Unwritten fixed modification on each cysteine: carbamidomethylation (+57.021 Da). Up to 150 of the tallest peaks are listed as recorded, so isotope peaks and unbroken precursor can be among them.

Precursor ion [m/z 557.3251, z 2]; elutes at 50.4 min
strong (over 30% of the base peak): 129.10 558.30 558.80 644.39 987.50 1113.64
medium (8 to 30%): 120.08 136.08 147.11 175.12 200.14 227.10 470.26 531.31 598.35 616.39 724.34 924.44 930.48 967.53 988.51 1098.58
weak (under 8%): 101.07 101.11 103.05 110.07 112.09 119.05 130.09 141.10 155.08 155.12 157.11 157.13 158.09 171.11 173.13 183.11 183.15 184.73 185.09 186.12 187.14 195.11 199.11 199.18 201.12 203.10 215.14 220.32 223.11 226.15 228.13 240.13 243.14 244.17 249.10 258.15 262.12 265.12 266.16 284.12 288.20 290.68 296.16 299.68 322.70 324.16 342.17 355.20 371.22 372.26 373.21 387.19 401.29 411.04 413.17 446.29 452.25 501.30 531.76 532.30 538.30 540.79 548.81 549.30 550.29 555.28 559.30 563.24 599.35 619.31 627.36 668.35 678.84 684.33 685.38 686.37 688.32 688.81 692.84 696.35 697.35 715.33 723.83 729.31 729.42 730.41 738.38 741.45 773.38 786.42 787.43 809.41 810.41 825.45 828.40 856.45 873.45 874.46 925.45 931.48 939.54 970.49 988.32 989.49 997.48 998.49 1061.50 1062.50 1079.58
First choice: RVFQLPPEK
How sure: very likely
Modifications: none
Molecular formula: C52H84N14O13
Calculated monoisotopic mass: 1112.6342 Da
Explained intensity: 34%
Organism: Drosophila melanogaster
Assigned peaks:
immonium Q: 101.07
immonium K: 101.11
immonium R-NH3: 112.09
immonium F: 120.08
y1-H2O: 129.10
y1-NH3: 130.09
y1: 147.11
y2-H2O: 258.15
b4^2: 266.16
b5^2: 322.70
int(PPE): 324.16
y3-H2O: 355.20
b6^2: 371.22
y3: 373.21
y4-H2O: 452.25
y4: 470.26
b4: 531.31
parent-NH3^2: 548.81
a5: 616.39
b5-NH3: 627.36
b5: 644.39
b6: 741.45
y8-H2O: 939.54
b8: 967.53
parent: 1113.64
Probable co-eluting peptide: KGGSGPACLLR (2+, m/z 558.30): y1 175.12, b2 186.12, b3 243.14, y2 288.20, y3 401.29, y9 930.48, y10 987.50

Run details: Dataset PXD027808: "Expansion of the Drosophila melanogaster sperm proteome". The specimen is from Drosophila melanogaster. The enzyme used for digestion was trypsin. MS/MS acquired on Q Exactive.